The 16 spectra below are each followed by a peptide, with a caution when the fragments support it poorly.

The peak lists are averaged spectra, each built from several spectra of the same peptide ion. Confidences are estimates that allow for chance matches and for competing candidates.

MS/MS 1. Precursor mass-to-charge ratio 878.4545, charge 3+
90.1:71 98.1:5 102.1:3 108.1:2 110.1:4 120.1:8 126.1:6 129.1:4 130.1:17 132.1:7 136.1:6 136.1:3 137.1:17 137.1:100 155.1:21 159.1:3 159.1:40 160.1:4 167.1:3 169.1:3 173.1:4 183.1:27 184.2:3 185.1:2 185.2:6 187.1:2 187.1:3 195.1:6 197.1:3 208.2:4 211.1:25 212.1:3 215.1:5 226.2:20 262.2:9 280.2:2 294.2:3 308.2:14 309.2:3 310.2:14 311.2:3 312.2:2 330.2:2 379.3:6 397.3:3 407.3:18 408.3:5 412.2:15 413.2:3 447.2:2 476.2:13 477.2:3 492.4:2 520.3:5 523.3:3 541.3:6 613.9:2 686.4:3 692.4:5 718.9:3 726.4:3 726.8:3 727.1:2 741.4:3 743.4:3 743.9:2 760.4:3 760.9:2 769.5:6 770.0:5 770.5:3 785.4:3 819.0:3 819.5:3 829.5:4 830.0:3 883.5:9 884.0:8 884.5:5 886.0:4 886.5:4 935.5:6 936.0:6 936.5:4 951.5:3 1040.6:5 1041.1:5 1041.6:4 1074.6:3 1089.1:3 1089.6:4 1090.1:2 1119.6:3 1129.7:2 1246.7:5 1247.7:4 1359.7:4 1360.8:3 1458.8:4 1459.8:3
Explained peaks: y1 at 195.1, b3 at 379.3, b4 at 476.2, b6 at 686.4, b7 at 785.4, Imm-W at 159.1, b4 iso1 at 477.2
Peptide call: C(triox)VKPPIVIGDISR(triox)PAPITVEWAK(triox) 0.90
Chemical formula: C115H189N29O39S
Backbone bonds with an ion: 5 of 22
Protein's organism: Escherichia coli

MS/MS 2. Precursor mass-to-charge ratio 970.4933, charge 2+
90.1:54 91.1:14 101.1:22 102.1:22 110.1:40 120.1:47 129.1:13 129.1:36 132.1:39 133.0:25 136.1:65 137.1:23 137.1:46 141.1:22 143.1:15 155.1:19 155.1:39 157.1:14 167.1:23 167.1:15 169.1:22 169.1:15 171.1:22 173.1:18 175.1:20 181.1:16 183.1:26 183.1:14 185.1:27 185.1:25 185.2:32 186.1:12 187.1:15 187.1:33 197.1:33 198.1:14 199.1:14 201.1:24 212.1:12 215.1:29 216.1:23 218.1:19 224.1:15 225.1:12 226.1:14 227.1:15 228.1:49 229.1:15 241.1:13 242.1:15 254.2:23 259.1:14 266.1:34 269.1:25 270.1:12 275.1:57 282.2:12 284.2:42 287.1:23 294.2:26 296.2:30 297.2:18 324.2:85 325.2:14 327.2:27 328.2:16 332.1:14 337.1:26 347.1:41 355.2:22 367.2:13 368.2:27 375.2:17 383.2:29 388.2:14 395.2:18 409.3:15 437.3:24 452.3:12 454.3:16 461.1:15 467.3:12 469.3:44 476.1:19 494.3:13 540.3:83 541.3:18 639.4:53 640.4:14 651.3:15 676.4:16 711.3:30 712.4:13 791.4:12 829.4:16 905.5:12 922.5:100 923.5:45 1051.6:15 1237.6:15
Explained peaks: b2 at 242.1, b4 at 454.3, y2-17 at 212.1, b2-18 at 224.1, b3-17 at 324.2, b4-17 at 437.3, b6-17 at 711.3, a1 at 101.1, a5 at 540.3, b6-17 iso1 at 712.4
Peptide call: QIVLNC(cam)GEEPSVVANTVK(-nh3) 0.60; alternatively something else 0.40

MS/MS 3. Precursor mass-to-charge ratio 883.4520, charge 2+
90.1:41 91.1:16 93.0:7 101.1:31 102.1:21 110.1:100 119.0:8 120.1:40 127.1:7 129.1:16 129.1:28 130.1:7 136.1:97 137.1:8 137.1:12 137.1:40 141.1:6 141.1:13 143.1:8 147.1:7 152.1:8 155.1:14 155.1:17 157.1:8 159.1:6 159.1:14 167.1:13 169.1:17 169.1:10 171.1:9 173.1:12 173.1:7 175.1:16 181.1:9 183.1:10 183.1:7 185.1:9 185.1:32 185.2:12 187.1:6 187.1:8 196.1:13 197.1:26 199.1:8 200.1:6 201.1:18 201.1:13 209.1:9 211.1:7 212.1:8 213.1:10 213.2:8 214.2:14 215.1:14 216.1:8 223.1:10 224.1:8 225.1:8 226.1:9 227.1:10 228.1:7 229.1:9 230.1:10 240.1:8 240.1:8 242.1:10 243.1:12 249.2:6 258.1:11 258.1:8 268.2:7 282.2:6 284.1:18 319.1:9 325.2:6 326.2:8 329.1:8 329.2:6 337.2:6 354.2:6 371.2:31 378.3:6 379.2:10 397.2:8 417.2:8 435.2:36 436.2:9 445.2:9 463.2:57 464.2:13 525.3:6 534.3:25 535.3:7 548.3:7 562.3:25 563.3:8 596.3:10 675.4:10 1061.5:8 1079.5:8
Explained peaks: y2 at 243.1, y3 at 371.2, b2 at 242.1, y2-17 at 226.1, y3-17 at 354.2, b3-18 at 325.2, b3-17 at 326.2, b4-17 at 463.2, b5-17 at 562.3, b6-17 at 675.4, b10-17 at 1079.5, a1 at 101.1, a2 at 214.2, b2-17 or y2-18 at 225.1, Imm-H at 110.1, b4-17 iso1 at 464.2, b5-17 iso1 at 563.3
Peptide call: QLTHVLSDDSVAEQLK(-nh3) 0.90
Chemical formula: C76H124N20O28
Backbone bonds with an ion: 3 of 15
Protein's organism: Escherichia coli

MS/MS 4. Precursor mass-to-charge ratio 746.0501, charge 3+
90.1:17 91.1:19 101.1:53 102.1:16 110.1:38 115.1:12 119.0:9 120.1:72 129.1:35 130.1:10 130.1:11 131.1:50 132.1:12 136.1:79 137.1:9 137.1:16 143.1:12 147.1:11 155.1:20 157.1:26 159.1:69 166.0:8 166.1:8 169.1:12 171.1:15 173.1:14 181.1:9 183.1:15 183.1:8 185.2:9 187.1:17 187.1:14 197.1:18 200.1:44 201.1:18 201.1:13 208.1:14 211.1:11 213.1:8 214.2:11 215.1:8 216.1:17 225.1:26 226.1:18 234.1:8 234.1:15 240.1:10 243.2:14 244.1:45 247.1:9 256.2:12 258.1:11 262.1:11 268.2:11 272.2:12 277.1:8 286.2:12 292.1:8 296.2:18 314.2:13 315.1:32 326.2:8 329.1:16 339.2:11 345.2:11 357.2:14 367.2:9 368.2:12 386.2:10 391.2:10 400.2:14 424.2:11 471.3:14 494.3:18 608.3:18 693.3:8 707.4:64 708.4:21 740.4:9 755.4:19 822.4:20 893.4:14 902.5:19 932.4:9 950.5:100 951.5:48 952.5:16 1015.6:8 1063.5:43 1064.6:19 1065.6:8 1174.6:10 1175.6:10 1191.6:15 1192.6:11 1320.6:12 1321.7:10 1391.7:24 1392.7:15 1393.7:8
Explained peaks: y2 at 277.1, b2 at 243.2, b3 at 314.2, b2-18 at 225.1, b3-18 at 296.2, a3 at 286.2, Imm-H at 110.1, Imm-W at 159.1
Peptide call: IQ(deam)ALAGWIAEQIGADVNHATR(cit) 0.30; alternatively IQALAGWIAEQ(deam)IGADVNHATR(cit) 0.10; alternatively IQALAGWIAEQIGADVN(deam)HATR(cit) 0.05; alternatively something else 0.55

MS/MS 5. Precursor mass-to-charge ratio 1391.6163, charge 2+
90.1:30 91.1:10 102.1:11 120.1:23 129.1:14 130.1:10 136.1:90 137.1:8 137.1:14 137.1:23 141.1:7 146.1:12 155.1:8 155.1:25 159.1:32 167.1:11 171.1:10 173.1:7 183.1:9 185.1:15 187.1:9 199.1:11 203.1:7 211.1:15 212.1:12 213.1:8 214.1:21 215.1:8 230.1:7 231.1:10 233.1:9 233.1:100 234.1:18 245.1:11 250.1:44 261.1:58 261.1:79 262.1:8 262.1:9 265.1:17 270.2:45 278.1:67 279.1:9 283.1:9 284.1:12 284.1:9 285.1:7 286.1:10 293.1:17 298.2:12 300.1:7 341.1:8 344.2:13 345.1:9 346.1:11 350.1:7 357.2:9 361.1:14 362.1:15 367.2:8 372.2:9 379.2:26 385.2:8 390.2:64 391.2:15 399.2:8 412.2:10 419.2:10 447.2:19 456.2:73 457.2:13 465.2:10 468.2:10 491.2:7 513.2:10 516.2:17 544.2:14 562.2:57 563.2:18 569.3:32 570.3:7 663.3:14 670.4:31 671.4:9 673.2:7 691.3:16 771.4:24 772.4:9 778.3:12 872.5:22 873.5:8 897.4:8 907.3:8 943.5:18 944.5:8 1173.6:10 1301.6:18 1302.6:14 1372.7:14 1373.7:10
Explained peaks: y4 at 562.2, y5 at 663.3, b2 at 278.1, b3 at 379.2, y2-18 at 245.1, y4-18 at 544.2, b2-17 at 261.1, b3-18 at 361.1, b3-17 at 362.1, a2 at 250.1, Imm-Y at 136.1, Imm-W at 159.1, y4 iso1 at 563.2
Peptide call: NYTPYEGDESF(deam)LAGATEATTTLWDK(deam) 0.60; alternatively something else 0.40

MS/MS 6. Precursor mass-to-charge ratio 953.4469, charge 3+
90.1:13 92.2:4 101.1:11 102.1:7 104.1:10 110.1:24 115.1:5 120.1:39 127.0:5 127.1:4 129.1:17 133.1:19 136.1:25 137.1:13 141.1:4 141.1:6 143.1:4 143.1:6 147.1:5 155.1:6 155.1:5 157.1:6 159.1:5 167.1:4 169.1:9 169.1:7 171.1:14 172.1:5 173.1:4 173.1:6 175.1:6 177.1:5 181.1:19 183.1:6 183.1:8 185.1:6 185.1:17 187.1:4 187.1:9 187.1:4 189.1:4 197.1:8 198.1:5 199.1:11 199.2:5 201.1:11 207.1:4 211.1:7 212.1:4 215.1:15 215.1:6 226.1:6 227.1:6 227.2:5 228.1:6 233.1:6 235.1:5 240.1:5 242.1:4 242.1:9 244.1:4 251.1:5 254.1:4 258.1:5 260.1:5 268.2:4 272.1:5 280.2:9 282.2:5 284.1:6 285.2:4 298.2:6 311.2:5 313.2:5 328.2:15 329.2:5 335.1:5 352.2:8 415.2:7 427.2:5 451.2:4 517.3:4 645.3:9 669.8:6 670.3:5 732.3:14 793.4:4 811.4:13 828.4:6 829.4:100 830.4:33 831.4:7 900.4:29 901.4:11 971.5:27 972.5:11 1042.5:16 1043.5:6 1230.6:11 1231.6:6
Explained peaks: b2-17 at 155.1, b3-18 at 251.1, b4-18 at 352.2, b5-18 at 451.2, Imm-M at 104.1, Imm-H at 110.1
Peptide call: GNPTVEAEVHLEGGF(deam)VGMAAAPSGASTGSR(cit) 0.60; alternatively something else 0.40

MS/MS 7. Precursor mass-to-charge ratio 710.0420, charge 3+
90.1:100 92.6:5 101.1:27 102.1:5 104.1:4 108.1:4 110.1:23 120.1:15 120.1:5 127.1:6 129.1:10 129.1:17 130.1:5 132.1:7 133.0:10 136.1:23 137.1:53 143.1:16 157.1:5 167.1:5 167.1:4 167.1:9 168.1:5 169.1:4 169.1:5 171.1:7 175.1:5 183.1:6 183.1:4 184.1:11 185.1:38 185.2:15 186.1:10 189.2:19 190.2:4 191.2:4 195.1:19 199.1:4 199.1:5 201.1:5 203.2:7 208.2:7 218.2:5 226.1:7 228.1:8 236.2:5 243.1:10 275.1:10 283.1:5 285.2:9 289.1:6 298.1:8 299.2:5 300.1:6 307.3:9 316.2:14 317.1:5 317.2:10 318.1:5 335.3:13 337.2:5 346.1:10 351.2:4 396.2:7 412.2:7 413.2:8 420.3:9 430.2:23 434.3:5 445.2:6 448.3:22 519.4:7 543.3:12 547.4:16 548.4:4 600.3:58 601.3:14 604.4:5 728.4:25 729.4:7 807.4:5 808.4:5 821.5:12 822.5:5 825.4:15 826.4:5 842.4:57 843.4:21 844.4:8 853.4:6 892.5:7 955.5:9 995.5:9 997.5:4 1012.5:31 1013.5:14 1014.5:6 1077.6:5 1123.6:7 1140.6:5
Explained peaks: b2 at 285.2, b2^2 at 143.1, y2-17 at 346.1, a8 at 842.4, Imm-M at 104.1
Peptide call: K(cam)VVIVGC(cam)GAQGLNQGLNMR(cam) 0.25; alternatively KVVIVGC(cam)GAQGLNQGLNM(cam)R(cam) 0.20; alternatively IAGLGLSIMAVGGYARYMER 0.05; alternatively something else 0.50

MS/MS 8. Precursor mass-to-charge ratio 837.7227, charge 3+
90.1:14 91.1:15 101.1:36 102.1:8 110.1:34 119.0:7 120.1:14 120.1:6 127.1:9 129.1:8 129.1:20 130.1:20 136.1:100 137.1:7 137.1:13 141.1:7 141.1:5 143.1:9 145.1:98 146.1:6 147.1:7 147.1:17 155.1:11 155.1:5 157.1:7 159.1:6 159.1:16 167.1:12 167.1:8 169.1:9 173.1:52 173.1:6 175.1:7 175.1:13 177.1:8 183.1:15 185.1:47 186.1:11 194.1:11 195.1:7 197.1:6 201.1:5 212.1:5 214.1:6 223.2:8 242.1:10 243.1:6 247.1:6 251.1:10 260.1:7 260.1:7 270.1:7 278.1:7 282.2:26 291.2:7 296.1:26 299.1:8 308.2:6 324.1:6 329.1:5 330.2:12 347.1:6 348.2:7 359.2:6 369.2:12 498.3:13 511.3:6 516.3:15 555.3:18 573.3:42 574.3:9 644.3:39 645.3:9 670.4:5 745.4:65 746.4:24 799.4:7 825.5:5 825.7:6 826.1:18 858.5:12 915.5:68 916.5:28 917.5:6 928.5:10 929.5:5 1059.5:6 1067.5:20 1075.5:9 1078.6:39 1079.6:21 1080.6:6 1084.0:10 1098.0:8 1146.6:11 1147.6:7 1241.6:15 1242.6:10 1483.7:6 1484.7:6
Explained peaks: y4^2 at 282.2, y14^2 at 858.5, y15^2 at 915.5, b2 at 173.1, b3 at 260.1, b4 at 347.1, y1-18 at 214.1, b2-18 at 155.1, b3-18 at 242.1, b4-18 at 329.1, b10-17 at 1078.6, a2 at 145.1, a10 at 1067.5, Imm-Y at 136.1, b10-17 iso1 at 1079.6
Peptide call: TASSGDYNK(cam)NQYYGITAGPAYR(cam) 0.90
Chemical formula: C109H159N31O38
Backbone bonds with an ion: 6 of 21
Protein's organism: Escherichia coli

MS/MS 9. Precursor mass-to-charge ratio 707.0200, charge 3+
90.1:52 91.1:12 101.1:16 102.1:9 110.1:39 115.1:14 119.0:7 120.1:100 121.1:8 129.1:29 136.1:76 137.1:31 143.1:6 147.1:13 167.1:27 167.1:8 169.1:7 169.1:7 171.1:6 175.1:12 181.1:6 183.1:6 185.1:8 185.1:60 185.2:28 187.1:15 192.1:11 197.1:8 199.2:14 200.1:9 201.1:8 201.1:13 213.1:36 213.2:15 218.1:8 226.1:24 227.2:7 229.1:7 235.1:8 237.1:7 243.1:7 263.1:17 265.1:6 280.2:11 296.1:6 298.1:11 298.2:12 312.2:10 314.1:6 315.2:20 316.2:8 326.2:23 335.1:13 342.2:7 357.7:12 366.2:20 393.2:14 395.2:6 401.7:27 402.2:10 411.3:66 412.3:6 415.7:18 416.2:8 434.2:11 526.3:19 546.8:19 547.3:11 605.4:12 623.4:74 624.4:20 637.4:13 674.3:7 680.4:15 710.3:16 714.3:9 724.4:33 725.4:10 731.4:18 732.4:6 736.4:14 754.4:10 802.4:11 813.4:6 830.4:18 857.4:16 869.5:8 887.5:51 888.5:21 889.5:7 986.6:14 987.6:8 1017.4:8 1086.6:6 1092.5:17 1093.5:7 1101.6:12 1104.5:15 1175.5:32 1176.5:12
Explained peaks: b3^2 at 213.1, b6 at 724.4, b11^2 at 674.3, b15^2 at 887.5, y6-18 at 754.4, Imm-H at 110.1, Imm-F at 120.1, Imm-Y at 136.1, b6 iso1 at 725.4
Peptide call: K(cm)THNQGVFDVYTPDILR(cm) 0.80; alternatively something else 0.20

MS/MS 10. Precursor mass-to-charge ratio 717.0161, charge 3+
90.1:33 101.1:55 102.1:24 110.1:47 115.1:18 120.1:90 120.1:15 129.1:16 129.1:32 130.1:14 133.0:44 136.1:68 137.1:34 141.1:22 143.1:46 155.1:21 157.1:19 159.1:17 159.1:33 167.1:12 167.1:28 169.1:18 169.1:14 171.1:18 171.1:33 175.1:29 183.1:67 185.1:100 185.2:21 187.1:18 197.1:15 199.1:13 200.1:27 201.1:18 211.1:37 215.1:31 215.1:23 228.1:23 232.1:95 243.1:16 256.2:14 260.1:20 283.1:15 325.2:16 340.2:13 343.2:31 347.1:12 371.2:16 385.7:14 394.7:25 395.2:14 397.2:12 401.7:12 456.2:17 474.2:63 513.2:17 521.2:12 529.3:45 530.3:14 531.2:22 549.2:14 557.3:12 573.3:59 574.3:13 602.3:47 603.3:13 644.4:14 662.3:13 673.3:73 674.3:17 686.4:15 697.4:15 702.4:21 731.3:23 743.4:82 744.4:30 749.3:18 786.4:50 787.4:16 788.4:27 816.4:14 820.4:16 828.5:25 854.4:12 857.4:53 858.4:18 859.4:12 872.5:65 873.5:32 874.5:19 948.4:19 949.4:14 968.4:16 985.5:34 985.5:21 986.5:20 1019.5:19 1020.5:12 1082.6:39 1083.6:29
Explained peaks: b2 at 260.1, y3-18 at 371.2, a1 at 133.0, a2 at 232.1, a3 at 347.1
Peptide call: C(cam)VDTS(prop)MGLTPLEGLVMGTR(prop) 0.45; alternatively something else 0.55

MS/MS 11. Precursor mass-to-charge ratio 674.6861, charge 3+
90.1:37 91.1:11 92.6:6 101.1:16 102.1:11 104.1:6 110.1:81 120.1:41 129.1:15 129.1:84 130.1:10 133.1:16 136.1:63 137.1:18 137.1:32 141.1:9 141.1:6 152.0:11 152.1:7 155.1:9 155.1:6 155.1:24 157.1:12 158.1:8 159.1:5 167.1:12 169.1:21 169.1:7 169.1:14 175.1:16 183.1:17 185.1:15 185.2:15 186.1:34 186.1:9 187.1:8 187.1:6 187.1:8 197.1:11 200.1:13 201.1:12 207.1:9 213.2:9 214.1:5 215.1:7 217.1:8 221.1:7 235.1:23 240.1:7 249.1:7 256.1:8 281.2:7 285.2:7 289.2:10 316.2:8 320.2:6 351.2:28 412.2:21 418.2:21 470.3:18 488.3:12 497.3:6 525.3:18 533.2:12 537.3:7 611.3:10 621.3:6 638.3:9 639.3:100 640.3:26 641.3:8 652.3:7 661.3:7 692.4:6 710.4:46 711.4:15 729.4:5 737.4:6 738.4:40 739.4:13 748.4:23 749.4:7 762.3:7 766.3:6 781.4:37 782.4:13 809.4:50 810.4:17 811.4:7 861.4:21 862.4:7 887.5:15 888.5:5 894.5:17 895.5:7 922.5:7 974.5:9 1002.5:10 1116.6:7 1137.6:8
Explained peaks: y7^2 at 412.2, b6 at 729.4, a4 at 488.3, Imm-M at 104.1, Imm-H at 110.1
Peptide call: R(cit)NMINVALNN(deam)GTLQHPVK(deam) 0.35; alternatively R(cit)NMINVALN(deam)NGTLQHPVK(deam) 0.10; alternatively something else 0.55

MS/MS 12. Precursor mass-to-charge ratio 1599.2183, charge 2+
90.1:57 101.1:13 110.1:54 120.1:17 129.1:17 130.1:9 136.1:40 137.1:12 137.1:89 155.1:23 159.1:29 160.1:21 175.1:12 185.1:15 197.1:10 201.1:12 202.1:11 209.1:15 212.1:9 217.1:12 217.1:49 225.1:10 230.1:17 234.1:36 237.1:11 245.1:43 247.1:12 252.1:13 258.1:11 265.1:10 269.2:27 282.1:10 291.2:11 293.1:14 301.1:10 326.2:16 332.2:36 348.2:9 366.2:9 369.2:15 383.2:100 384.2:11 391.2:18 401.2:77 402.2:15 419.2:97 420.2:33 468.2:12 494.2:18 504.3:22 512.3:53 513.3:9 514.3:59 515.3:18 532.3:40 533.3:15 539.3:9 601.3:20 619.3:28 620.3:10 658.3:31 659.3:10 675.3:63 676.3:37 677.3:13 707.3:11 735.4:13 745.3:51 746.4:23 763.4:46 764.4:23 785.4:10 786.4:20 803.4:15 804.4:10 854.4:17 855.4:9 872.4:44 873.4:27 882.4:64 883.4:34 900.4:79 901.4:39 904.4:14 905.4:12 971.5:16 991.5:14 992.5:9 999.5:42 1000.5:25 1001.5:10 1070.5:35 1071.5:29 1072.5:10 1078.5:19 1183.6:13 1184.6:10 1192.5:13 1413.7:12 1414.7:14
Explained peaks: b2 at 247.1, Imm-H at 110.1, Imm-F at 120.1, Imm-Y at 136.1, Imm-W at 159.1
Peptide call: (ac)-FGSSISGSHVAIDDIEGAWNSSTQYEGGNK(ac) 0.60; alternatively something else 0.40

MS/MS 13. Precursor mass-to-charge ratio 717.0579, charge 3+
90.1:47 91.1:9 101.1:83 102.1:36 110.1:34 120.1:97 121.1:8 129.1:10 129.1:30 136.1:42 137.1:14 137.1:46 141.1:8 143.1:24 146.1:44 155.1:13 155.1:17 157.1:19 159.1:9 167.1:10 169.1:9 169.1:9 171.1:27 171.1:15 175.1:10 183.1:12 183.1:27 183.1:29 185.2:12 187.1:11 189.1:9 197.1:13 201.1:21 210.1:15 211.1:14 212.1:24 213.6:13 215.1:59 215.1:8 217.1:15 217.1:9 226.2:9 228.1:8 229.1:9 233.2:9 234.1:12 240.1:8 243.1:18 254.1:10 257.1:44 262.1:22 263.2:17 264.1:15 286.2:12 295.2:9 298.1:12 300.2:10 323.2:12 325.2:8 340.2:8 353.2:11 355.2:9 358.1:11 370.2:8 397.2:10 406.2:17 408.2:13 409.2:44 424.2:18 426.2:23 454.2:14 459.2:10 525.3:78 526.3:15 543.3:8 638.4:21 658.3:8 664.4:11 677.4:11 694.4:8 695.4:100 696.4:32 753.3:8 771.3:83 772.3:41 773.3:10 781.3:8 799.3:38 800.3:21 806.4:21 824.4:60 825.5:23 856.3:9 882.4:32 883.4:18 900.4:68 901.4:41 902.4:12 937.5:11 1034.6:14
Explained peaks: y16^2 at 799.3, b2 at 185.2, y3-18 at 257.1, b2-18 at 167.1, b7-18 at 664.4, a2 at 157.1
Peptide call: IAVPDGEK(+8)TLNAIDSLAASGAK 0.90
Chemical formula: C86[13C]6H157N23[15N]2O33
Backbone bonds with an ion: 2 of 21
Protein's organism: Escherichia coli

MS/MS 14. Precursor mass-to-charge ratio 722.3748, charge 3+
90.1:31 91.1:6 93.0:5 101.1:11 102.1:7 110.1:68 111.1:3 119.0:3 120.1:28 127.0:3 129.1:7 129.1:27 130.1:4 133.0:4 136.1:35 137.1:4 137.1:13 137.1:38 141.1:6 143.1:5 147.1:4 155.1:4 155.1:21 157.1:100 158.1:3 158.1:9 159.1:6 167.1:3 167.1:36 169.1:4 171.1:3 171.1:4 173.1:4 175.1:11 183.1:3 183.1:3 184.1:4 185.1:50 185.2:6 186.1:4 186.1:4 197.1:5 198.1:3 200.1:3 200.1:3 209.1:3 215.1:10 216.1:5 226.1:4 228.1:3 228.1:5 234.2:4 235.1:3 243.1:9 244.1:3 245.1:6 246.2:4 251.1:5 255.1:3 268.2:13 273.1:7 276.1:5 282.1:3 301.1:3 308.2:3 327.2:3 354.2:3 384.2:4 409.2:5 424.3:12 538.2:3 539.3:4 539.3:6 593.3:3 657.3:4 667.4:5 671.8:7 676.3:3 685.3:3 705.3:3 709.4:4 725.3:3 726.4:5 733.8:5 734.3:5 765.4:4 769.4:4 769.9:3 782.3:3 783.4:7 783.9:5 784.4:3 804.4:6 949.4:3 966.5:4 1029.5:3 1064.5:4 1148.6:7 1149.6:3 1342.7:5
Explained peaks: y1 at 147.1, y8 at 966.5, b2 at 185.1, y1-18 at 129.1, b2-18 at 167.1, a2 at 157.1, y2-17 or b6^2 at 243.1, Imm-F at 120.1
Peptide call: AIVGSGAFAH(cam)SSGIH(cam)QDGVLK 0.55; alternatively AIVGSGAFAH(cam)SSGIHQD(cam)GVLK 0.20; alternatively AIVGSGAFAHSSGIH(cam)QD(cam)GVLK 0.15
Protein's organism: Escherichia coli

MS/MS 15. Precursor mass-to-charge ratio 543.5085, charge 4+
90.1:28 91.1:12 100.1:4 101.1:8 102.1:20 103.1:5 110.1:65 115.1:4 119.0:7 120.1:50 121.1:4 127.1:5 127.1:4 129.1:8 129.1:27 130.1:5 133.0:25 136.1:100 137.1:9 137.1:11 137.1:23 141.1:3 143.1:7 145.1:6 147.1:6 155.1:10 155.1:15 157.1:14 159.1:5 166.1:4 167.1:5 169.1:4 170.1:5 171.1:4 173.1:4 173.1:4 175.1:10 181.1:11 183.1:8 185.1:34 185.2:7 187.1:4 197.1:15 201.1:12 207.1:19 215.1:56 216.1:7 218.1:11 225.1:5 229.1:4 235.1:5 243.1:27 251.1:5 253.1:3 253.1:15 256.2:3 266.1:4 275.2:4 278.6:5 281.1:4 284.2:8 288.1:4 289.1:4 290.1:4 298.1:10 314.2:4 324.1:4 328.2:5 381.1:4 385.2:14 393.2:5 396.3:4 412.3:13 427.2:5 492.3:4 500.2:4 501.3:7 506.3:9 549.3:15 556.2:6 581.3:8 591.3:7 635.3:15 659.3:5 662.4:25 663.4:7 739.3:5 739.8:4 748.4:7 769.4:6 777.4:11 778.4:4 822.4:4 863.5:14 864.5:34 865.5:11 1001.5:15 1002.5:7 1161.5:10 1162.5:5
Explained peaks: b2 at 243.1, b4 at 427.2, b7 at 864.5, b2-18 at 225.1, a2 at 215.1, a3 at 328.2, Imm-H at 110.1, b7 iso1 at 865.5
Peptide call: IEIAY(cam)C(cam)GVC(cam)HSDLHQVR(cam) 0.70; alternatively IEIAY(cam)C(cam)GVC(cam)HSDIHQVR(cam) 0.10; alternatively something else 0.20

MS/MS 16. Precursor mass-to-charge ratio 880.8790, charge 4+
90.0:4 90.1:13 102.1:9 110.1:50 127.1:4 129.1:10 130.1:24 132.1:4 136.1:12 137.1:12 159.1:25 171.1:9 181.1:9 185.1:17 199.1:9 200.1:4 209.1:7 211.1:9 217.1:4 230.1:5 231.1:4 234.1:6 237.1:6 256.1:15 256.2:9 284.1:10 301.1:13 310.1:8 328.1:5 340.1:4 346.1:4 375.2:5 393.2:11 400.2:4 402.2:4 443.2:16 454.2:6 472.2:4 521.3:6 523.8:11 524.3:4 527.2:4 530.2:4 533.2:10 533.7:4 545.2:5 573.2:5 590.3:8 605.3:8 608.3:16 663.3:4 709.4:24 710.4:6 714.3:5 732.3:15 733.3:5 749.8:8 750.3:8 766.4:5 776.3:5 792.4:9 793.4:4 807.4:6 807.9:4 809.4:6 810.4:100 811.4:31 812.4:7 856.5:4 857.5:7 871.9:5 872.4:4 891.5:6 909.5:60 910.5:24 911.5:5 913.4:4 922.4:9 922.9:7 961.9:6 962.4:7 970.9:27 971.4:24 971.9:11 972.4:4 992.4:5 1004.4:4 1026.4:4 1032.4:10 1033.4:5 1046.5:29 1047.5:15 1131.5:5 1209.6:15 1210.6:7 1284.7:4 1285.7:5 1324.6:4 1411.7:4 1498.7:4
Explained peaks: y7 at 857.5, b8^2 at 524.3, b23^3 at 922.4, y11-17 at 1411.7, y12-17 at 1498.7, b2-18 at 185.1, b4-18 at 443.2, a6 at 732.3, Imm-H at 110.1, Imm-Y at 136.1, Imm-W at 159.1
Peptide call: MAEENK(cam)WTDNAEPTEDSSDYH(cam)VTTSQHAR(cam) 0.15; alternatively MAEENKWTDNAEPTE(cam)DSSDYH(cam)VTTSQHAR(cam) 0.05; alternatively MAEENKWTDNAEPTED(cam)SSDYH(cam)VTTSQHAR(cam) 0.05; alternatively something else 0.75

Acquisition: The sample under study is from Escherichia coli. The experiment used HCD for fragmentation. Fragment tolerance: 0.5 m/z.